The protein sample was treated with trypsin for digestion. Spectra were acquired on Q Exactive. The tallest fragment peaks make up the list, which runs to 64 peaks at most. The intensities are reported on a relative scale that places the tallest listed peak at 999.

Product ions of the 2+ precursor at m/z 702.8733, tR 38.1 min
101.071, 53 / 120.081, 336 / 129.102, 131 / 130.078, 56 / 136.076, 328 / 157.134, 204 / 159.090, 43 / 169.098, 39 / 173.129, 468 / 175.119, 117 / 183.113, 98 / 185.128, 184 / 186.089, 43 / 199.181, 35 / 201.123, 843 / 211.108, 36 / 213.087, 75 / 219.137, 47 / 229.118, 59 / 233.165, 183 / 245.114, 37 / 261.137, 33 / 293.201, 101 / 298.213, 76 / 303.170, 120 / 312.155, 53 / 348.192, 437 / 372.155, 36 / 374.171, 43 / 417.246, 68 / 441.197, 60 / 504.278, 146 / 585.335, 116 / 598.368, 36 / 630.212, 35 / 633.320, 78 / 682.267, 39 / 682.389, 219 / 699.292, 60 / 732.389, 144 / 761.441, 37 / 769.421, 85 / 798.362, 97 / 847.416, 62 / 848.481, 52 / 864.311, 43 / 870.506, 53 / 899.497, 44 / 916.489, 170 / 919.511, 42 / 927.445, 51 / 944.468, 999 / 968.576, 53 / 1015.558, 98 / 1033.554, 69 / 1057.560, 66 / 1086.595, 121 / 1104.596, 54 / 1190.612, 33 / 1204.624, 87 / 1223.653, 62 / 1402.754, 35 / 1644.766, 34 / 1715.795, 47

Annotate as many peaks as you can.
mz,ion
417.25,y(4)
504.28,y(5)
633.32,y(6)
732.39,y(7)
847.42,y(8)
944.47,y(9)
1057.56,y(10)
1204.62,y(11)
201.12,b(2)
348.19,b(3)
129.10,y(1)-H2O
927.45,y(9)-NH3
183.11,b(2)-H2O
173.13,a(2)
211.11,int. VE-H2O
213.09,int. PD
229.12,int. VE
312.16,int. PDV
441.20,int. PDVE
120.08,imm F

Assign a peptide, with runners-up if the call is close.
TVFIPDVESGNVK
How sure: 0.99
Other possibilities: nothing close

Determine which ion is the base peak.
m/z 944.468 is due to y(9), that is, the last 9 residues (PDVESGNVK), charge 1+.